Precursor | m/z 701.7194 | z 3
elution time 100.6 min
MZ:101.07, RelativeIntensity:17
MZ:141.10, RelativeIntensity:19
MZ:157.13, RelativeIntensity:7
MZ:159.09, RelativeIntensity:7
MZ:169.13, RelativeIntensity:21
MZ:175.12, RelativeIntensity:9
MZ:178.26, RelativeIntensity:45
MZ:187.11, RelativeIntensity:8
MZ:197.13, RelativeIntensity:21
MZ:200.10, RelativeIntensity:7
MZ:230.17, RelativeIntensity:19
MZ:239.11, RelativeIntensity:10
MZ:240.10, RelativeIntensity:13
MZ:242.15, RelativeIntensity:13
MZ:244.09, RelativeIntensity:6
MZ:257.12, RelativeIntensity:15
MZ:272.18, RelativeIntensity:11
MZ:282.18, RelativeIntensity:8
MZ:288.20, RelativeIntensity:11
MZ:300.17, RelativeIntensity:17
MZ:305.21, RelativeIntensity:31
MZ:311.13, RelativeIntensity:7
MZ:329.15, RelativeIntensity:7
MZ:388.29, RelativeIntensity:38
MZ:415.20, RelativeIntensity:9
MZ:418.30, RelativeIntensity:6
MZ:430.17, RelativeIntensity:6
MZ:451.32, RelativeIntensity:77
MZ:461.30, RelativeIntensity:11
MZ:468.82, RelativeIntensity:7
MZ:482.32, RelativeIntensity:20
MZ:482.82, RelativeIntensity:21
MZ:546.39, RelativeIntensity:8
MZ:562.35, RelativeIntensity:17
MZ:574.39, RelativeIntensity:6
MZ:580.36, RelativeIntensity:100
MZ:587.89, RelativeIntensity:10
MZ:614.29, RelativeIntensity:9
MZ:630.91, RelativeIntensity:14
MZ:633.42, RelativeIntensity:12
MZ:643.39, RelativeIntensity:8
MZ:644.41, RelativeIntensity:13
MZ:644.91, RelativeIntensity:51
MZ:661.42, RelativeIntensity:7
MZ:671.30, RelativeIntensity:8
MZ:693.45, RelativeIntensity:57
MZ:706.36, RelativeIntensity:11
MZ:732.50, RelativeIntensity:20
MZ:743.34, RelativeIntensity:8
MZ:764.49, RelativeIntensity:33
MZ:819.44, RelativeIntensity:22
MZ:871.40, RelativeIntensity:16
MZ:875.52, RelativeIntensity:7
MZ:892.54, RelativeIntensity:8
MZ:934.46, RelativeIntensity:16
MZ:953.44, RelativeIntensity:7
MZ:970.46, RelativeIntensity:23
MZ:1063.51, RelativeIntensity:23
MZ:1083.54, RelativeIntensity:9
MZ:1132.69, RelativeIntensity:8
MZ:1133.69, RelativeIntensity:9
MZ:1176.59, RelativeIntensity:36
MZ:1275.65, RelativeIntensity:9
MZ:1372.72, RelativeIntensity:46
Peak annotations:
451.32: y1
580.36: y2
693.45: y3
764.49: y4
892.54: y5
1133.69: y7
300.17: b2
415.20: b3
614.29: b5
743.34: b6
871.40: b7
970.46: b8
1083.54: b9
562.35: y2-18
875.52: y5-17
953.44: b8-17
272.18: a2
311.13: internal QAE-18
329.15: internal QAE
430.17: internal WDQ
101.07: imm Q
159.09: imm W
305.21: whole tag
First choice: LWDQAEQVLQQALEK(tmtpro) (confidence 0.99)
Modifications: a TMTpro tag on K15
Chemical formula: C88[13C]7H152N22[15N]2O29
Calculated monoisotopic mass: 2102.1333 Da
Explained intensity: 43%
Bonds covered: 12 of 14
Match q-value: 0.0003
Order not shown by the fragments: L1-W2, Q4-A5

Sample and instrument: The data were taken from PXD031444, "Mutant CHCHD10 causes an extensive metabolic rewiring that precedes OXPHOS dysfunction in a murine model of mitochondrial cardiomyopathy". The sample was taken from Mus musculus. Protein digestion was performed with trypsin. Precursors were fragmented using HCD; instrument: Orbitrap Fusion Lumos.